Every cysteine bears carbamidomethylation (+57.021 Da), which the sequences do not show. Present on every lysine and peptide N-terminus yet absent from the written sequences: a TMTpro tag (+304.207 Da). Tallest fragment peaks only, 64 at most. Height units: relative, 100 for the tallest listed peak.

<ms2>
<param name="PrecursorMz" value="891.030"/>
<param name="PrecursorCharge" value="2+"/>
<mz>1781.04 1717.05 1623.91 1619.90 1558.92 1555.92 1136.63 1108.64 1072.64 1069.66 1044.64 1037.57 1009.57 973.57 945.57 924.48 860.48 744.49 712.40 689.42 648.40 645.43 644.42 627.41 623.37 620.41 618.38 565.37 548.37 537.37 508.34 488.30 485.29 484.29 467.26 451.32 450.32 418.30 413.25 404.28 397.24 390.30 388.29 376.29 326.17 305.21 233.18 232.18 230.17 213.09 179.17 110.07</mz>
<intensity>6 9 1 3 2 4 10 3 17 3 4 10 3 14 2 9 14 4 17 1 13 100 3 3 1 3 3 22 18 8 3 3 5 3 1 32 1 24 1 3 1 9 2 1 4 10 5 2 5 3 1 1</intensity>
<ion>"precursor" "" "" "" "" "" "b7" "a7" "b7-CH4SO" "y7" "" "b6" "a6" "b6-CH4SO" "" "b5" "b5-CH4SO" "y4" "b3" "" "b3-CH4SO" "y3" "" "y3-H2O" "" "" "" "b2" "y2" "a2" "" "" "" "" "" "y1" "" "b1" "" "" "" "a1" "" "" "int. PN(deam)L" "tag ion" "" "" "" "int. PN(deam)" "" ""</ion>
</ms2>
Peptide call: LFM(ox)PN(deam)LVPPK
Estimated confidence: high
Other contenders: -
PTMs: oxidation on M3 and deamidation on N5; Chemical formula: C72[13C]14H139N13[15N]4O20S; Share of listed intensity explained: 83%; Bond coverage: 8 of 9; Protein match: Troponin T, cardiac muscle isoform X1 (TNNT2, A0A9F2N9I6); Position in protein: 55-64; Species: Python bivittatus

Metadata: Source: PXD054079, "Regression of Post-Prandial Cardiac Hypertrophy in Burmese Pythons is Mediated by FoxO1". Species sampled: Python bivittatus. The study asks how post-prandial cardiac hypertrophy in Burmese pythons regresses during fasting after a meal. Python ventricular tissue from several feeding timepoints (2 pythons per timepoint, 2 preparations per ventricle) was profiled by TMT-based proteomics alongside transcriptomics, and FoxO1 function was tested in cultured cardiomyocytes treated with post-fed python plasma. The sample: material: heart ventricle tissue; mixed: pooled feeding timepoints (TMT multiplex). The protease used was trypsin. Run on Q Exactive HF-X. Charge deconvolution was applied to those fragments whose charge was readable.